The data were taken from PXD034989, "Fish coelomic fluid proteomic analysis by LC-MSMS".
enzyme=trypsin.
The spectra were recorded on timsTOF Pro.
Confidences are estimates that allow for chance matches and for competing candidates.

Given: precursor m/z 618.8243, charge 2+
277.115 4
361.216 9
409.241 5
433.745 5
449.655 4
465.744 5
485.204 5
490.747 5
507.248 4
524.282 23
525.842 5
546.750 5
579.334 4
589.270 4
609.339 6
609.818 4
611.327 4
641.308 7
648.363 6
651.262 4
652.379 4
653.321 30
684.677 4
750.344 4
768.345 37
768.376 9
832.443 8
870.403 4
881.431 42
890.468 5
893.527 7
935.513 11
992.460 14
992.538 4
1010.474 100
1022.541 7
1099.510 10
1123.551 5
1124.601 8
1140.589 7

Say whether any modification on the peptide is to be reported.
No reportable modification.

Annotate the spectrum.
361.22 (y3 +VSR), 524.28 (y4 +Y), 653.32 (y5 +E), 768.35 (y6 +D), 881.43 (y7 +L), 1010.47 (y8 +E), 1123.55 (y9 +I), 507.25 (y4-NH3), 750.34 (y6-H2O), 992.46 (y8-H2O), 609.82 (precursor-H2O 2+)

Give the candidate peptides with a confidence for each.
IIELDEYVSR
Chance of being right: 99%

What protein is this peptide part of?
Ectonucleotide pyrophosphatase/phosphodiesterase 5 (enpp5, A0A8C9XGA1, Sander lucioperca), residues 266 to 275.

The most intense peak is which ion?
m/z 1010.474 is y8: the last 8 residues (ELDEYVSR), charge 1+.

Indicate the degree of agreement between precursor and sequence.
From the calculated m/z, 618.8272, an error of -4.6 ppm follows.